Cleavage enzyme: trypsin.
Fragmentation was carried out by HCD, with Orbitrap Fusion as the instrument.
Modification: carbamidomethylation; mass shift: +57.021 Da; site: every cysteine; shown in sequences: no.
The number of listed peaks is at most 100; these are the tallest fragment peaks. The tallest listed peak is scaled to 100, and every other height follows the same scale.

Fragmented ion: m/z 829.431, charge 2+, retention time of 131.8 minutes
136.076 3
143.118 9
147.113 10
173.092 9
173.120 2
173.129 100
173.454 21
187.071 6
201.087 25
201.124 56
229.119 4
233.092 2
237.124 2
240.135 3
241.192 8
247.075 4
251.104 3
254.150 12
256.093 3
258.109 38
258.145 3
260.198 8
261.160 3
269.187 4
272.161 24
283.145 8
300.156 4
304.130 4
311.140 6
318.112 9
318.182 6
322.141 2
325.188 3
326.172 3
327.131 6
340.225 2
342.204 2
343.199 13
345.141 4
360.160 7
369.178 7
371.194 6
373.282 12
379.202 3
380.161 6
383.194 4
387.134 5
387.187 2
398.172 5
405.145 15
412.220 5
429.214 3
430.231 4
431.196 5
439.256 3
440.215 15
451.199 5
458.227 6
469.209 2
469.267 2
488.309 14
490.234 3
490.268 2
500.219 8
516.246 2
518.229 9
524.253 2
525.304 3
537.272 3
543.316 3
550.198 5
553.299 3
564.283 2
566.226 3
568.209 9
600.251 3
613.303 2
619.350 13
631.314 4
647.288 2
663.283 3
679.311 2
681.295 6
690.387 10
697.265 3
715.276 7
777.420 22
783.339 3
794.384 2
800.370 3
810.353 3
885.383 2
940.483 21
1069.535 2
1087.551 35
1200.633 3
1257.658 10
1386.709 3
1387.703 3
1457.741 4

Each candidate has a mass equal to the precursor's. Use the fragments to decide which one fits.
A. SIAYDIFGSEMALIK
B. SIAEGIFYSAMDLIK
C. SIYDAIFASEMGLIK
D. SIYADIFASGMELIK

B
Counting the matched b and y ions gives 7 for A, 16 for B, 7 for C and 7 for D.

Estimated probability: 0.99
Matched peaks: y1 +K = 147.113, y2 +I = 260.198, y3 +L = 373.282, y4 +D = 488.309, y5 +M = 619.350, y6 +A = 690.387, y7 +S = 777.420, y8 +Y = 940.483, y9 +F = 1087.551, y10 +I = 1200.633, y11 +G = 1257.658, y12 +E = 1386.709, y13 +A = 1457.741, b2 +SI = 201.124, b3 +A = 272.161, b5 +EG = 458.227, y9-H2O = 1069.535, b3-H2O = 254.150, b4-H2O = 383.194, b5-H2O = 440.215, b6-H2O = 553.299, a2 = 173.129, a5 = 430.231, internal-AE-CO = 173.092, internal-EG = 187.071, internal-AE = 201.087, internal-DL = 229.119, internal-YS-H2O = 233.092, internal-MD = 247.075, internal-YS = 251.104, internal-AEG = 258.109, internal-IF = 261.160, internal-FY-CO = 283.145, internal-EGI = 300.156, internal-YSA-H2O = 304.130, internal-FY = 311.140, internal-AMD = 318.112, internal-GIF = 318.182, internal-YSA = 322.141, internal-DLI = 342.204, internal-MDL = 360.160, internal-IAEG = 371.194, internal-FYS-H2O = 380.161, internal-FYS = 398.172, internal-SAMD = 405.145, internal-AMDL = 431.196, internal-FYSA = 469.209, Y immonium = 136.076, y12 M+1 = 1387.703